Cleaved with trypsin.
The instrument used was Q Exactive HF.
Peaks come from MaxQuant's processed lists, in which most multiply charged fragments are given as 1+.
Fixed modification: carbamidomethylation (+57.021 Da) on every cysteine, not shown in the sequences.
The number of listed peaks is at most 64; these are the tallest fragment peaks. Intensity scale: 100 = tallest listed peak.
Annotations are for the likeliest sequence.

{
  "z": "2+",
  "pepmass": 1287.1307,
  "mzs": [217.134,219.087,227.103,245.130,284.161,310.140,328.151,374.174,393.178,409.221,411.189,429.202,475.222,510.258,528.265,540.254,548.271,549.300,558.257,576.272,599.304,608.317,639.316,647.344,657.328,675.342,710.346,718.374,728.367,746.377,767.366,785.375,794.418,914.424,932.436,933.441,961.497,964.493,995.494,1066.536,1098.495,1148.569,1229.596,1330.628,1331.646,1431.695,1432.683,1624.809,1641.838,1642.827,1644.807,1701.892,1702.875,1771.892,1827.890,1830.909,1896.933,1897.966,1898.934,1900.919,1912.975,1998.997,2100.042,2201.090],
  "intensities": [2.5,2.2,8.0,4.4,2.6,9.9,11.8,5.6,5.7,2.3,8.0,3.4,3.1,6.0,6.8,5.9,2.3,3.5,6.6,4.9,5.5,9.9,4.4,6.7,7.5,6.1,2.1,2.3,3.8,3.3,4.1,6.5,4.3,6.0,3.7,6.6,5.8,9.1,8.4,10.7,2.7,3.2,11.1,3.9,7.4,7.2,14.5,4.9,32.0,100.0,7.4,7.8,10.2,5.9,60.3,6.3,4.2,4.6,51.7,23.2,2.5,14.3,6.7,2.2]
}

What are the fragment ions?
1827.89 [y18], 1898.93 [y19], 1641.84 [y16], 328.15 [int. PET], 1229.60 [y12], 1066.54 [y11], 608.32 [y6], 310.14 [int. PET-H2O], 995.49 [y10], 227.10 [int. PE], 657.33 [b6-H2O], 1431.70 [y14], 528.27 [int. PETTV], 647.34 [a6], 558.26 [b5-H2O], 675.34 [b6], 914.42 [b9-H2O], 374.17 [b3], 599.30 [int. PETTVA], 576.27 [b5], 1624.81 [y16-NH3], 245.13 [b2], 794.42 [y8], 728.37 [b7-H2O], 932.44 [b9], 429.20 [int. PETT], 746.38 [b7], 475.22 [b4], 217.13 [a2], 409.22 [y3], 548.27 [a5]

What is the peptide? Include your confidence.
FPETTVAGEPITTYASNSVGAAAYR
Estimated confidence: confident
Alternatives: none close